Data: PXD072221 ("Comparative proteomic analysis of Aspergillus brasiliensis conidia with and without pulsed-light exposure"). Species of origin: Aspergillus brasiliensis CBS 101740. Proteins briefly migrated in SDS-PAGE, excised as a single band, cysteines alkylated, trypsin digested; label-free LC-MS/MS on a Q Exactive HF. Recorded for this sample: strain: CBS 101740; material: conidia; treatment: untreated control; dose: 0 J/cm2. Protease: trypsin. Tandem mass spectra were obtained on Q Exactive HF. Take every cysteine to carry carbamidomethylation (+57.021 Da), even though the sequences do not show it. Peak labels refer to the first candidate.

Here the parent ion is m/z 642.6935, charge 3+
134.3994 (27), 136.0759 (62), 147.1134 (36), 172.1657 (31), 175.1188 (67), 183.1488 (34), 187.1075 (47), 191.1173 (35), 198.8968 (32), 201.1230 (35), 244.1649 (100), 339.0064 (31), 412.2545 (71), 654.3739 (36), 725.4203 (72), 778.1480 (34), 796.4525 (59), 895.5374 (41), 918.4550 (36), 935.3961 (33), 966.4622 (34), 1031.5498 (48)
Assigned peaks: 147.1134 y1; 244.1649 y2; 412.2545 y4; 654.3739 y6; 725.4203 y7; 796.4525 y8; 895.5374 y9; 918.4550 b8; 1031.5498 b9
Sequence: LKDVFDEAIVAALEPAPK
How sure: probable, 90%
Also possible: -
Modified residues: none; Share of listed intensity explained: 50%; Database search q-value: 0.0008; From protein: Uncharacterized protein (ASPBRDRAFT_51217, A0A1L9UUS1); Location: 198-215; Protein's organism: Aspergillus brasiliensis; Neutral mass: 1925.059 Da; Order not shown by the fragments: L1-A8, L13-E14, P15-A16